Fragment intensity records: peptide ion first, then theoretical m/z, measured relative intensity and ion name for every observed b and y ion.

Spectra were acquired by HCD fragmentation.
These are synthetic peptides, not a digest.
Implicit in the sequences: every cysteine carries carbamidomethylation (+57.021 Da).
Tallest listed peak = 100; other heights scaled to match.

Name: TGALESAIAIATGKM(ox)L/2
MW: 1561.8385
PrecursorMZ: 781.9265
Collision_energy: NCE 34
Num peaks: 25
132.102 1 y1+
159.076 46 b2+
230.114 100 b3+
279.137 25 y2+
343.198 27 b4+
407.232 13 y3+
464.254 27 y4+
472.240 18 b5+
559.272 4 b6+
565.301 30 y5+
630.309 13 b7+
636.339 34 y6+
667.373 3 y13++
731.403 2 y15++
743.393 6 b8+
749.423 12 y7+
814.430 6 b9+
820.460 20 y8+
927.515 2 b10+
933.544 9 y9+
998.552 1 b11+
1004.581 6 y10+
1091.613 11 y11+
1220.656 7 y12+
1333.740 1 y13+

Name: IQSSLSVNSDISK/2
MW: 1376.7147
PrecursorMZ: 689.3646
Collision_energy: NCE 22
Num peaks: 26
147.113 1 y1+
234.145 7 y2+
242.150 65 b2+
329.182 11 b3+
347.229 2 y3+
416.214 5 b4+
462.256 2 y4+
481.761 1 y9++
529.298 8 b5+
549.288 4 y5+
568.793 1 y11++
616.330 2 b6+
632.823 16 y12++
663.331 15 y6+
715.398 2 b7+
762.399 9 y7+
829.441 1 b8+
849.431 36 y8+
916.473 1 b9+
962.515 11 y9+
1031.500 2 b10+
1049.547 15 y10+
1136.579 100 y11+
1144.584 1 b11+
1231.616 1 b12+
1264.638 1 y12+

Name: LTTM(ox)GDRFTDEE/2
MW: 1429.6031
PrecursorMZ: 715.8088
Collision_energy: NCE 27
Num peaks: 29
148.060 64 y1+
215.139 70 b2+
277.103 30 y2+
316.187 6 b3+
392.130 25 y3+
463.222 10 b4+
469.724 3 b8++
484.701 5 y8++
493.178 16 y4+
520.244 10 b5+
520.247 10 b9++
558.219 11 y9++
577.761 40 b10++
608.743 100 y10++
635.271 6 b6+
640.246 8 y5+
642.282 43 b11++
659.267 28 y11++
791.372 13 b7+
796.347 14 y6+
911.374 10 y7+
938.440 17 b8+
968.396 80 y8+
1039.488 24 b9+
1115.431 40 y9+
1154.515 31 b10+
1216.479 63 y10+
1283.557 14 b11+
1317.526 17 y11+

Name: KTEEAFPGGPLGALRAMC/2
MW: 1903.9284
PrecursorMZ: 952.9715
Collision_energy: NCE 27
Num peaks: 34
179.048 4 y1+
230.150 2 b2+
310.089 1 y2+
359.193 3 b3+
488.235 5 b4+
537.227 3 y4+
559.272 12 b5+
600.305 5 y12++
650.311 3 y5+
673.839 2 y13++
706.341 52 b6+
721.348 2 y6+
762.912 3 b15++
778.370 6 y7+
798.431 4 b16++
803.393 3 b7+
838.400 1 y16++
860.415 2 b8+
863.951 17 b17++
888.924 2 y17++
917.436 3 b9+
988.507 6 y9+
1045.528 4 y10+
1102.550 7 y11+
1127.573 2 b11+
1184.595 1 b12+
1199.602 100 y12+
1255.632 1 b13+
1346.671 16 y13+
1368.716 1 b14+
1417.708 7 y14+
1546.750 3 y15+
1675.793 2 y16+
1776.841 2 y17+

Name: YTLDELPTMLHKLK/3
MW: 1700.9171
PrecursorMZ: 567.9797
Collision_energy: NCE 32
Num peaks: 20
147.113 22 y1+
260.197 16 y2+
265.118 32 b2+
388.292 9 y3+
435.765 3 y7++
484.292 48 y8++
493.229 3 b4+
525.351 16 y4+
540.834 16 y9++
605.355 7 y10++
638.435 7 y5+
662.868 24 y11++
719.410 25 y12++
735.356 3 b6+
769.475 8 y6+
769.934 9 y13++
870.523 15 y7+
967.576 100 y8+
1080.660 6 y9+
1324.729 5 y11+

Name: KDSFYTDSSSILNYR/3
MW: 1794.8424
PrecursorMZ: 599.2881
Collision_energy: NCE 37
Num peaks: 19
175.119 15 y1+
244.129 8 b2+
321.150 10 b5++
331.161 3 b3+
338.182 12 y2+
452.225 43 y3+
478.230 11 b4+
565.309 100 y4+
641.293 14 b5+
678.393 31 y5+
742.341 6 b6+
765.425 35 y6+
852.457 12 y7+
857.368 16 b7+
939.489 9 y8+
944.400 2 b8+
1031.432 3 b9+
1054.516 5 y9+
1118.464 2 b10+

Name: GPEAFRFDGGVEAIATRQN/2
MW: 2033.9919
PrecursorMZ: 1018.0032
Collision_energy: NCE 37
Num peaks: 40
133.061 3 y1+
155.081 29 b2+
261.119 11 y2+
284.124 43 b3+
355.161 26 b4+
417.220 10 y3+
489.227 2 b9++
502.230 7 b5+
517.738 4 b10++
518.268 10 y4+
567.272 7 b11++
589.305 18 y5+
631.794 16 b12++
658.331 24 b6+
667.312 12 b13++
702.389 6 y6+
767.392 5 y14++
773.426 26 y7+
805.399 6 b7+
840.926 4 y15++
876.445 27 y16++
887.947 31 b17++
902.469 12 y8+
920.426 100 b8+
940.966 2 y17++
951.977 14 b18++
977.448 6 b9+
989.492 2 y18++
1001.537 17 y9+
1034.469 15 b10+
1058.559 8 y10+
1115.580 77 y11+
1133.537 13 b11+
1230.607 16 y12+
1262.580 30 b12+
1333.617 26 b13+
1377.676 23 y13+
1446.701 13 b14+
1517.738 12 b15+
1618.786 4 b16+

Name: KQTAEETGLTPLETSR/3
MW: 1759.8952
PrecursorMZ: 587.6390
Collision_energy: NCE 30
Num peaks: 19
175.119 4 y1+
262.151 1 y2+
351.693 59 y6++
358.208 2 b3+
363.199 9 y3+
402.217 14 y7++
423.204 3 b8++
429.246 2 b4+
492.241 19 y4+
530.269 17 b10++
558.288 5 b5+
605.325 16 y5+
702.378 100 y6+
788.378 3 b7+
803.426 20 y7+
845.400 29 b8+
958.484 18 b9+
973.531 3 y9+
1059.532 9 b10+

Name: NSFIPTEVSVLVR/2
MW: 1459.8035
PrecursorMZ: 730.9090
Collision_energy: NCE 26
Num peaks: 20
175.119 1 y1+
202.082 5 b2+
274.187 1 y2+
349.151 50 b3+
387.271 1 y3+
462.235 14 b4+
486.340 1 y4+
500.295 11 y9++
556.837 4 y10++
559.287 1 b5+
573.372 2 y5+
660.335 1 b6+
672.440 2 y6+
789.378 1 b7+
801.483 1 y7+
888.446 1 b8+
902.531 2 y8+
999.583 100 y9+
1112.667 8 y10+
1259.736 3 y11+

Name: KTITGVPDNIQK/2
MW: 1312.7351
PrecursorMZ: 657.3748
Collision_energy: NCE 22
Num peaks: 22
147.113 14 y1+
230.150 13 b2+
275.171 13 y2+
343.234 12 b3+
388.255 4 y3+
444.282 12 b4+
501.303 6 b5+
502.298 26 y4+
520.293 2 b10++
584.322 6 b11++
593.327 6 y11++
600.372 78 b6+
714.378 100 y6+
812.451 22 b8+
813.446 14 y7+
870.468 26 y8+
926.494 5 b9+
971.516 29 y9+
1039.578 15 b10+
1084.600 24 y10+
1167.637 16 b11+
1185.647 36 y11+

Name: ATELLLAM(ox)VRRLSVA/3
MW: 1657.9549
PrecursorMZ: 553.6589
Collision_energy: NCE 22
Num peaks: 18
173.092 26 b2+
189.123 1 y2+
302.135 12 b3+
351.224 1 y6++
400.759 1 y7++
415.219 11 b4+
474.276 4 y8++
509.795 27 y9++
528.303 7 b5+
566.337 55 y10++
622.879 72 y11++
641.387 2 b6+
679.421 58 y12++
692.411 1 b12++
735.927 1 b13++
743.942 100 y13++
785.461 2 b14++
794.466 5 y14++

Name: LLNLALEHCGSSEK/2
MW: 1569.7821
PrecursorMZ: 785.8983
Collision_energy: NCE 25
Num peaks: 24
147.113 14 y1+
227.175 12 b2+
276.155 4 y2+
341.218 49 b3+
363.187 5 y3+
454.302 10 b4+
507.241 7 y5+
525.340 20 b5+
615.793 12 y11++
638.424 7 b6+
667.272 21 y6+
672.814 100 y12++
729.356 28 y13++
767.466 8 b7+
804.331 45 y7+
904.525 10 b8+
933.373 53 y8+
1046.457 70 y9+
1117.494 71 y10+
1121.577 4 b10+
1208.609 5 b11+
1230.578 14 y11+
1344.621 24 y12+
1424.684 13 b13+

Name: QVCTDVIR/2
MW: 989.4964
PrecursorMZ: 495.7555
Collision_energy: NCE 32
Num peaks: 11
175.119 27 y1+
228.134 8 b2+
288.203 16 y2+
382.192 15 y6++
387.271 28 y3+
388.165 1 b3+
431.726 1 y7++
502.298 33 y4+
603.346 55 y5+
763.377 100 y6+
862.445 12 y7+